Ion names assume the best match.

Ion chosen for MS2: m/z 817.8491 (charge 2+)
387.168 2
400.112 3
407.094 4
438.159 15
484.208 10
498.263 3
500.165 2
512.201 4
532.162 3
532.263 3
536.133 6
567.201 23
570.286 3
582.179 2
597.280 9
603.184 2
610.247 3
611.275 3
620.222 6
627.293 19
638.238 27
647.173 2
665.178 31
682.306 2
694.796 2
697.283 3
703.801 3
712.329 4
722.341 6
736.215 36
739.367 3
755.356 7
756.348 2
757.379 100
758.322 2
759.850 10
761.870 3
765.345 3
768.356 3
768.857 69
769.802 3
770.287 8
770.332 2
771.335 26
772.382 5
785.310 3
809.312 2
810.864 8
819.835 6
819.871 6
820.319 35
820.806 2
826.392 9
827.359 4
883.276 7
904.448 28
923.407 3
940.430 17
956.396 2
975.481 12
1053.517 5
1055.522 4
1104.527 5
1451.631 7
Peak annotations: 498.263 [y4], 627.293 [y5], 755.356 [y6], 826.392 [y7], 940.430 [y8], 1053.517 [y9], 582.179 [b5], 809.312 [b7], 923.407 [y8-17], 712.329 [y13-98^2+], 484.208 [b5-98], 597.280 [b6-98], 768.857 [prec-98^2+]
Suggested sequence: LS[Phospho]DGEINAQESTYK - confident, 99%
PTMs: phosphorylation on S2 | Calculated monoisotopic mass: 1633.6873 Da | Error: -2.2 ppm | Share of listed intensity explained: 24% | Bonds covered: 6 of 13 | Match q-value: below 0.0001 | Source protein: Glutamine and serine-rich protein 1 (QSER1, Q2KHR3) | Taxon: Homo sapiens | Measured neutral mass: 1633.684 Da

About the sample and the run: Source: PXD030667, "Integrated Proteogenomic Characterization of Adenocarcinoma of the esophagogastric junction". Taxonomy: Homo sapiens. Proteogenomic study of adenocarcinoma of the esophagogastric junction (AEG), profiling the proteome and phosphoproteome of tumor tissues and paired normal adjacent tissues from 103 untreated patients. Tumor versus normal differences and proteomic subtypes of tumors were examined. Peptides were produced with trypsin as the protease. Run on autoflex.